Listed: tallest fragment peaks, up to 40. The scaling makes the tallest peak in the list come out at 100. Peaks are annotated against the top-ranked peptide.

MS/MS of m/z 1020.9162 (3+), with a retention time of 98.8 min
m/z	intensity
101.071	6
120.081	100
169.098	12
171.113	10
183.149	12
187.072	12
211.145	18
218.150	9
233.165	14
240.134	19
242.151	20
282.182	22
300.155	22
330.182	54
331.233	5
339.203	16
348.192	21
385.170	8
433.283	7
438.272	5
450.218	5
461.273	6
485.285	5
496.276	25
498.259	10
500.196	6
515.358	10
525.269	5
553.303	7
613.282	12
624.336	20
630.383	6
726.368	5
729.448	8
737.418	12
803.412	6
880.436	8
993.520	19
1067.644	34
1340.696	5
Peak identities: {"y2 +AK": 218.150, "y3 +I": 331.233, "y5 +AI": 515.358, "y6 +D": 630.383, "y7 +V": 729.448, "y11": 1067.644, "b3 +LSF": 348.192, "b4 +I": 461.273, "b13": 1340.696, "b3-H2O": 330.182, "a4": 433.283, "PA internal": 169.098, "AV internal": 171.113, "IP-CO internal": 183.149, "GE internal": 187.072, "IP internal": 211.145, "PAA internal": 240.134, "LQ internal": 242.151, "PIA internal": 282.182, "GEL internal": 300.155, "LQP internal": 339.203, "PTGE internal": 385.170, "PAAVV internal": 438.272, "PIAVD internal": 496.276, "PTGEL internal": 498.259, "immonium Q": 101.071, "immonium F": 120.081}
Leading candidate: LSFIPIAVDPTGELIGELQPAAVVDAIIAK (highly likely, 90%)
Modifications: none
Elemental formula: C142H234N32O42
Calculated mass: 3059.7158 Da
Share of listed intensity explained: 79%
Bond coverage: 9 of 29
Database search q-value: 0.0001
Measured neutral mass: 3059.727 Da

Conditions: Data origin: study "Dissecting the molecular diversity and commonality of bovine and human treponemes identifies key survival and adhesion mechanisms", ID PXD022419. Conditions of this sample: material: cell pellet. Protein cleavage by trypsin. Spectrometer: Q Exactive.